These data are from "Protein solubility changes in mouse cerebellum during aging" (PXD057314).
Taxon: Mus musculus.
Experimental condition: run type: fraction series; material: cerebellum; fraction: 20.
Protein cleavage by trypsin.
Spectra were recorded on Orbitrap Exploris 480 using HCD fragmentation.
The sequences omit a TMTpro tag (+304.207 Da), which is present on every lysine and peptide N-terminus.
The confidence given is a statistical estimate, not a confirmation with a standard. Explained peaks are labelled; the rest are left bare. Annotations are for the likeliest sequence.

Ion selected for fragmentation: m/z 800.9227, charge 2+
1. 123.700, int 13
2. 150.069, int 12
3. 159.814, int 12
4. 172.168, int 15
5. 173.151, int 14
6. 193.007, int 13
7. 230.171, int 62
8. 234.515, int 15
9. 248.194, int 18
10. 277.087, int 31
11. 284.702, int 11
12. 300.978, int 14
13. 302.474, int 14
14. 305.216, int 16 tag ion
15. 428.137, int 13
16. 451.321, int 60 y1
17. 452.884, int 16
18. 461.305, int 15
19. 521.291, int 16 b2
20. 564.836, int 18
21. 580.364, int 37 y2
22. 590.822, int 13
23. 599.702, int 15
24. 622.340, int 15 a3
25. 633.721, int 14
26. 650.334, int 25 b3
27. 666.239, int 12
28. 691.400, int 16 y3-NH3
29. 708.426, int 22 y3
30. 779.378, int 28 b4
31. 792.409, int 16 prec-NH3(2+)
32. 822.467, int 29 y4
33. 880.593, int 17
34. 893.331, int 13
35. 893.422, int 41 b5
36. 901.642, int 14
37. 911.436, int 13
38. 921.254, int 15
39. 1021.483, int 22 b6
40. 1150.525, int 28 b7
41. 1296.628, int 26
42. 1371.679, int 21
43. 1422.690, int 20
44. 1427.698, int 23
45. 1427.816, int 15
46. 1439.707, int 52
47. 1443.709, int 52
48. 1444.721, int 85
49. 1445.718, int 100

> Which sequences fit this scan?
SEEENQEK (confidence 0.99)

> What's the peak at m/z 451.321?
m/z 451.321 corresponds to y1, i.e. the last residue (K), charge 1+.

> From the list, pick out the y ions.
y1, y2, y3 and y4.

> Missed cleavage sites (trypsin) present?
No, none.

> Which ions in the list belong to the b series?
b2, b3, b4, b5, b6 and b7.